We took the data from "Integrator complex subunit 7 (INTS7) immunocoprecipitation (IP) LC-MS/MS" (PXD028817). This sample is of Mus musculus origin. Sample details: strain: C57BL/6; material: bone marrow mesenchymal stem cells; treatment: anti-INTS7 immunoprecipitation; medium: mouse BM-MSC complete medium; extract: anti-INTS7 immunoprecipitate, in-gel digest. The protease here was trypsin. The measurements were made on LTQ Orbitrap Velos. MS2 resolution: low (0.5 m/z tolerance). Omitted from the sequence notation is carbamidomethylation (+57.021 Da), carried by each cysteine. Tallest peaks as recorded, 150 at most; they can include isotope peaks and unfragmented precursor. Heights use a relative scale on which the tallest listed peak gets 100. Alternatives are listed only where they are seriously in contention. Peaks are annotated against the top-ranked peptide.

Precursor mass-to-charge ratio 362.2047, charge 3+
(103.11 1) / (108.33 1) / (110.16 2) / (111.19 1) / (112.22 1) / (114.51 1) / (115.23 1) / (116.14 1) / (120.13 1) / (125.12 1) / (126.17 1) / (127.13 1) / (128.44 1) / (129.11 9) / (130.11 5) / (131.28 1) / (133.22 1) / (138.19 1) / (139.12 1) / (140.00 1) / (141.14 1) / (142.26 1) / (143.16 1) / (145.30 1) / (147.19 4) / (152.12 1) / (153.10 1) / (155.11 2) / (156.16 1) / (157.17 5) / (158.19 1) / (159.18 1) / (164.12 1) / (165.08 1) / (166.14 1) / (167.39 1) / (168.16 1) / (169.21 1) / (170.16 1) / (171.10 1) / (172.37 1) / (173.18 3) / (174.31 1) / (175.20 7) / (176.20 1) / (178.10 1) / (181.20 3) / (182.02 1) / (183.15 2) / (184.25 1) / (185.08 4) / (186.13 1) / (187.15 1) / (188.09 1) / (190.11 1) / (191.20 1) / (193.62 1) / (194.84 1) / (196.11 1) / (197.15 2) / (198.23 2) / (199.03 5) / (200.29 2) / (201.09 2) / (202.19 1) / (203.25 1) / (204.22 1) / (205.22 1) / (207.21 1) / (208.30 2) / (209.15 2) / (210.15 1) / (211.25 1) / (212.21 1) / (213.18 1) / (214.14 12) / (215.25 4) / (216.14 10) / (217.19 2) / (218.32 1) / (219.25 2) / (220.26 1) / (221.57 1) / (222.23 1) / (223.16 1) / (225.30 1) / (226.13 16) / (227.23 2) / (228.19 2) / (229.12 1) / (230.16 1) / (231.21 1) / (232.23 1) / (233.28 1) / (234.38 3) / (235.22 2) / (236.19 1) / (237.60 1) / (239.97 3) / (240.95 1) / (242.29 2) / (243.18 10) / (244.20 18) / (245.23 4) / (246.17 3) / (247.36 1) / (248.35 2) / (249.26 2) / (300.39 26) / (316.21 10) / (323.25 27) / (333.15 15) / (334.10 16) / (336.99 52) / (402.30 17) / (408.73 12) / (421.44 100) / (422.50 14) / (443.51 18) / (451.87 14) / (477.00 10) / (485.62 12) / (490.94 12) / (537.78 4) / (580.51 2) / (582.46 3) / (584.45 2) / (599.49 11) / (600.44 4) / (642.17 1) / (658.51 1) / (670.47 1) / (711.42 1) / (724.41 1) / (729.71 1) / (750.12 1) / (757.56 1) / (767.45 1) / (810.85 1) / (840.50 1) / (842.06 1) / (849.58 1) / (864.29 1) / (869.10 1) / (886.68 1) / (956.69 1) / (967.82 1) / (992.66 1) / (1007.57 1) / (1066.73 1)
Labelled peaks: 147.19 = y1 +K; 228.19 = b2 +QV; 485.62 = b4 +EK; 243.18 = b4^2+; 599.49 = b5 +N; 300.39 = b5^2+; 421.44 = b7^2+ +IE; 129.11 = y1-18; 234.38 = b4-18^2+
Best hit: QVEKNIEPK [0.95]
Modified residues: none; Elemental formula: C47H81N13O16; Calculated monoisotopic mass: 1083.5924 Da; Mass error: -0.1 ppm; Explained intensity: 30%; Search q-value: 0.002; Order not shown by the fragments: Q1-V2, E3-K4, I6-E7